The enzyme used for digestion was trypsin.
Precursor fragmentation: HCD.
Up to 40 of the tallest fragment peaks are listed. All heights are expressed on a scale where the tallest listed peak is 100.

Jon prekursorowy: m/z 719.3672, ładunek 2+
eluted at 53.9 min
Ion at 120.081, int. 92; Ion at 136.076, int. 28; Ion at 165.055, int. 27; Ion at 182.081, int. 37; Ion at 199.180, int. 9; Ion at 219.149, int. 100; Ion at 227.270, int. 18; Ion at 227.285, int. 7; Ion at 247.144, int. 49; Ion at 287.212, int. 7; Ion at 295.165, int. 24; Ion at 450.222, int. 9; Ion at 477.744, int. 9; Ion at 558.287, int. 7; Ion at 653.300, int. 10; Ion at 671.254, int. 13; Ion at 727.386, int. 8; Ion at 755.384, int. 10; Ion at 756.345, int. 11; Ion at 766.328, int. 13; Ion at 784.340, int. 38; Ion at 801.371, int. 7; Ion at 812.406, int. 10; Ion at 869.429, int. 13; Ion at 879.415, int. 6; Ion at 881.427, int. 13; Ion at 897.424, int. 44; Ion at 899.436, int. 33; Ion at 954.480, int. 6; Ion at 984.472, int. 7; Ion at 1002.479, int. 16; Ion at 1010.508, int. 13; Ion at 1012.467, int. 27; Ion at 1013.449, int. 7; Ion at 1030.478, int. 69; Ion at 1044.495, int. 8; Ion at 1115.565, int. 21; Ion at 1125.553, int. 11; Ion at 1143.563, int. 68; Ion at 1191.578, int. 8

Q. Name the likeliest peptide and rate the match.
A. FVLSNGHGSMLIY
Conf.: almost certain

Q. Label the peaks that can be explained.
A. {"y1": 182.08, "y2": 295.17, "y11": 1191.58, "b2": 247.14, "b7": 755.38, "b8": 812.41, "b9": 899.44, "b9^2": 450.22, "b10": 1030.48, "b11": 1143.56, "b9-18": 881.43, "b10-18": 1012.47, "b10-17": 1013.45, "b11-18": 1125.55, "a2": 219.15, "a7": 727.39, "a10": 1002.48, "a11": 1115.57, "imm F": 120.08, "imm Y": 136.08}

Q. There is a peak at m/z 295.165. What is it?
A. The peak at m/z 295.165 belongs to y2, i.e. the last 2 residues (IY), charge 1+.

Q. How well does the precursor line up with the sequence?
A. theoretical_mz=719.3634; error=+5.3 ppm.